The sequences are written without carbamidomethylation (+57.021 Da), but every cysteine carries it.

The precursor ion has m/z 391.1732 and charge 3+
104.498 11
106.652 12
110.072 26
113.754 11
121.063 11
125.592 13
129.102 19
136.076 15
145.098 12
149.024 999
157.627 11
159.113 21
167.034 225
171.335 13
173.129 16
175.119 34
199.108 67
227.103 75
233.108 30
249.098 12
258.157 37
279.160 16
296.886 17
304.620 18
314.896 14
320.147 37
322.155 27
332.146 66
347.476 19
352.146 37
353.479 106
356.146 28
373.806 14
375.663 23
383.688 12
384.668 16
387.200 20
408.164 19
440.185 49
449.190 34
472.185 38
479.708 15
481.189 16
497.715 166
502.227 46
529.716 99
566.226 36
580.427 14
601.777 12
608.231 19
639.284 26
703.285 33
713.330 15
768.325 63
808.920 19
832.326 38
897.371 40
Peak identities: H immonium (110.072), y1 (175.119), y2-64 (258.157), y5-64^2+ (320.147), y2 (322.155), y5^2+ (352.146), y8^3+ (353.479), y3-64 (387.200), y7-64^2+ (449.190), y7-18^2+ (472.185), y7^2+ (481.189), y8-64^2+ (497.715), y4-64 (502.227), y8^2+ (529.716), y4 (566.226), y5-64 (639.284), y5 (703.285), y6-64 (768.325), y6 (832.326), y7-64 (897.371)
Proposed peptide: LPEEHDEM[Oxidation]R
Estimated probability: 90%
PTMs: oxidation on M8; Formula: C47H74N14O19S; Precursor mass error: +0.2 ppm; Intensity explained: 33%; Bond coverage: 7 of 8; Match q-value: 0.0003; Protein: Probable acyl-CoA dehydrogenase FadE25 (fadE25, P9WQG1); Protein positions: 15-23; Species: Mycobacterium tuberculosis; Neutral mass: 1170.498 Da; Residues the ladder does not order: D6-E7

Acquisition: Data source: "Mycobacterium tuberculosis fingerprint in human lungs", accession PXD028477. The study covers Homo sapiens and Mycobacterium tuberculosis H37Rv. Recorded for this sample: material: exhaled breath condensate; extract: total protein, trypsin digest. The protein sample was treated with trypsin for digestion. Instrument | Q Exactive HF-X.